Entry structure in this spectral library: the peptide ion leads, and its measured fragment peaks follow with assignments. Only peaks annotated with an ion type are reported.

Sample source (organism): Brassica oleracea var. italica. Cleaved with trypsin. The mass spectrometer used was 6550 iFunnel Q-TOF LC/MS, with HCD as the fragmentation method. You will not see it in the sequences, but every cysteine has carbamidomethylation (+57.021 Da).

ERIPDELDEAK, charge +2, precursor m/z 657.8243
70.065	39 immonium P
84.082	28 immonium K-NH3
86.096	51 immonium L/I
129.103	77 y1-H2O
130.085	35 y1-NH3
147.113	100 y1
201.126	11 y2-NH3
218.150	55 y2
269.120	18 b2-NH3
286.152	22 b2
329.178	20 y3-H2O
347.195	7 y3
584.785	11 b10(2+)
611.320	16 b5
648.824	36 p-H2O(2+)
649.314	24 p-NH3(2+)
704.342	14 y6
ID confidence: 0.95

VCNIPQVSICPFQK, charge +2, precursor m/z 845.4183
72.081	39 immonium V
84.081	6 immonium K-NH3
87.055	30 immonium N
133.044	8 immonium C(cam)
147.112	7 y1
200.140	14 int NI-CO
226.117	4 int PQ
228.133	4 int NI
232.110	10 a2
258.145	6 y2-NH3
260.107	75 b2
275.080	13 int CN
275.173	3 y2
374.150	100 b3
487.234	71 b4
519.293	10 y4
525.307	3 int PQVSI
679.324	9 y5
712.342	5 b6
795.905	4 y13(2+)
811.408	5 b7
1203.619	45 y10
ID confidence: 0.99